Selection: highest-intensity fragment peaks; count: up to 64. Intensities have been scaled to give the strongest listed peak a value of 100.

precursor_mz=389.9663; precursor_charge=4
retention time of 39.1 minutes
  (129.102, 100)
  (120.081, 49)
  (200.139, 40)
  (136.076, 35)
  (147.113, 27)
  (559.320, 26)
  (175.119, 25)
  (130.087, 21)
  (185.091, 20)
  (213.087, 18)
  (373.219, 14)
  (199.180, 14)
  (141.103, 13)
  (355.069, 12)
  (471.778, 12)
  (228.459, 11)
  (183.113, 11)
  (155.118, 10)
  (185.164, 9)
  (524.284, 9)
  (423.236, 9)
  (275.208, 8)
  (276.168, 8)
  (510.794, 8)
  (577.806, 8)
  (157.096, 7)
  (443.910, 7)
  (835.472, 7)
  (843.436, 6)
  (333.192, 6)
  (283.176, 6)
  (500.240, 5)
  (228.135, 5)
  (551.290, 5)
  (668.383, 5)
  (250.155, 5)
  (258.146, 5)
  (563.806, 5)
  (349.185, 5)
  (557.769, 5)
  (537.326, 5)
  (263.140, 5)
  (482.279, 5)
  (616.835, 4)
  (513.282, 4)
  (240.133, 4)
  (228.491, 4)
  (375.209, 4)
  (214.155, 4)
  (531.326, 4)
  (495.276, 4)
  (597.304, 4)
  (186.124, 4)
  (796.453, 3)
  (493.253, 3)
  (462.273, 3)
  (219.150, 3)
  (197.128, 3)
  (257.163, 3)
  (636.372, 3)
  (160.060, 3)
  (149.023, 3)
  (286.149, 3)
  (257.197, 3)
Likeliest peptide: NLPDPGKAQDFVKK (prob. 99%)
PTMs: none
Theoretical neutral mass: 1555.8358 Da
Error: +0.2 ppm
Explained intensity: 49%
Backbone bonds with an ion: 9 of 13
Protein match: Sister chromatid cohesion protein PDS5 homolog A (PDS5A, Q29RF7)
Position in protein: 545-558
Neutral mass: 1555.836 Da
Order not shown by the fragments: N1-L2, A8-Q9, D10-V12
Identified fragments:
  (129.102, 100) y1-H2O
  (120.081, 49) immonium F
  (200.139, 40) a2
  (136.076, 35) unassigned
  (147.113, 27) y1
  (559.320, 26) y10^2
  (175.119, 25) unassigned
  (130.087, 21) y1-NH3
  (185.091, 20) unassigned
  (213.087, 18) unassigned
  (373.219, 14) y10^3
  (199.180, 14) unassigned
  (141.103, 13) unassigned
  (355.069, 12) unassigned
  (471.778, 12) unassigned
  (228.459, 11) unassigned
  (183.113, 11) unassigned
  (155.118, 10) unassigned
  (185.164, 9) unassigned
  (524.284, 9) unassigned
  (423.236, 9) unassigned
  (275.208, 8) y2
  (276.168, 8) unassigned
  (510.794, 8) y9^2
  (577.806, 8) unassigned
  (157.096, 7) unassigned
  (443.910, 7) y12^3
  (835.472, 7) y7
  (843.436, 6) unassigned
  (333.192, 6) unassigned
  (283.176, 6) PGK internal
  (500.240, 5) unassigned
  (228.135, 5) b2
  (551.290, 5) unassigned
  (668.383, 5) unassigned
  (250.155, 5) unassigned
  (258.146, 5) unassigned
  (563.806, 5) unassigned
  (349.185, 5) unassigned
  (557.769, 5) unassigned
  (537.326, 5) unassigned
  (263.140, 5) unassigned
  (482.279, 5) y8^2
  (616.835, 4) y11^2
  (513.282, 4) unassigned
  (240.133, 4) unassigned
  (228.491, 4) unassigned
  (375.209, 4) unassigned
  (214.155, 4) unassigned
  (531.326, 4) unassigned
  (495.276, 4) unassigned
  (597.304, 4) unassigned
  (186.124, 4) unassigned
  (796.453, 3) unassigned
  (493.253, 3) unassigned
  (462.273, 3) unassigned
  (219.150, 3) unassigned
  (197.128, 3) unassigned
  (257.163, 3) GKA internal
  (636.372, 3) y5
  (160.060, 3) unassigned
  (149.023, 3) unassigned
  (286.149, 3) unassigned
  (257.197, 3) y2-H2O

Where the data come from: Organism: Homo sapiens. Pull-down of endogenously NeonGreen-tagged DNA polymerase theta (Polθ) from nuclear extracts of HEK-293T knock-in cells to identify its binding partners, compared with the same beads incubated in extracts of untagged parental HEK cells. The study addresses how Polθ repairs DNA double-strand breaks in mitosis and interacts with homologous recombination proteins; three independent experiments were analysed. Recorded for this sample: strain: HEK-293T; material: nuclear extract; extract: mNeonGreen-Trap immunoprecipitation. Digestion enzyme: trypsin. Fragmentation by HCD; spectra measured on Orbitrap Exploris 480.